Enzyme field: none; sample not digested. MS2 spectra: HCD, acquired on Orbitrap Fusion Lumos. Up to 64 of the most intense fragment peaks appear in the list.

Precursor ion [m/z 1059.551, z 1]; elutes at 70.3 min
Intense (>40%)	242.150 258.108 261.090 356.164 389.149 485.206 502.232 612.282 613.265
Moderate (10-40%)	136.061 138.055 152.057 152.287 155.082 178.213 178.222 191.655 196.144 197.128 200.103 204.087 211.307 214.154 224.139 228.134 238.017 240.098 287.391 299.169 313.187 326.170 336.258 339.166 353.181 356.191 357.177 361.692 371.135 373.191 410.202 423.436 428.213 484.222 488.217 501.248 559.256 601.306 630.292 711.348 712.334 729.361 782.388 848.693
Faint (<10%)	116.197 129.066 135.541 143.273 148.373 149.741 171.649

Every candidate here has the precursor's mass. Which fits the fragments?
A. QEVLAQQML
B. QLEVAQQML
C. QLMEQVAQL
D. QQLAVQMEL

C
Compare the matched b and y ions: 2 for A, 1 for B, 5 for C and 0 for D.

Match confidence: near certain
Peak assignments: b2 242.150, b3 373.191, b4 502.232, b5 630.292, b6 729.361, y3-18 313.187, b4-18 484.222, b4-17 485.206, b5-18 612.282, b5-17 613.265, b6-18 711.348, b6-17 712.334, b7-18 782.388, a2 214.154, internal QVA 299.169, internal EQV-18 339.166, internal EQV 357.177, internal MEQ 389.149, internal EQVA 428.213, internal MEQV 488.217